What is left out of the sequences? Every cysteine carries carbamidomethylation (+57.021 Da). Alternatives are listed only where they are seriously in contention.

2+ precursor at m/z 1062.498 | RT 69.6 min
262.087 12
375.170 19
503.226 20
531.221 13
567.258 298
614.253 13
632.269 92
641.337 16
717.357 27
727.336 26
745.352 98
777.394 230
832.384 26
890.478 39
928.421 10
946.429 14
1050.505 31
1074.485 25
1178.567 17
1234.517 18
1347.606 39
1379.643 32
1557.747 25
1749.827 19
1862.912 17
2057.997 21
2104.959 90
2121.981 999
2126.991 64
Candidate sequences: {"TCIQEISNQCLPLPCYK": "very high, 99%"}
Mods: only the fixed ones
Calculated mass: 2122.9850 Da
Intensity explained: 49%
Bonds covered: 11 of 16
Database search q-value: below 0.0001
Observed mass: 2122.981 Da
Stretches of unproven order: T1-C2, P12-L13, P14-K17
Fragment annotation: y4+ at 567.258 | y6+ at 777.394 | b6+ at 745.352 | b5+ at 632.269 | b11+ at 1347.606 | y7+ at 890.478 | y11+ at 1379.643 | y8+ at 1050.505 | a6+ at 717.357 | b7+ at 832.384 | b6-H2O+ at 727.336 | b13+ at 1557.747 | b9+ at 1074.485 | b4+ at 503.226 | y14+ at 1749.827 | b3+ at 375.170 | b10+ at 1234.517 | y9+ at 1178.567 | y15+ at 1862.912 | b8+ at 946.429 | b5-H2O+ at 614.253 | internal CIQE at 531.221 | b2+ at 262.087 | b8-H2O+ at 928.421

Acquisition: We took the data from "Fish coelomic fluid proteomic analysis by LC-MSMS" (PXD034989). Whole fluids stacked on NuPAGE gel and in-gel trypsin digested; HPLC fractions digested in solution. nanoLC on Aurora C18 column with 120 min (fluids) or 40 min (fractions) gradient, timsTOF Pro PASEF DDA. Digestion enzyme: trypsin. Acquisition was done on timsTOF Pro.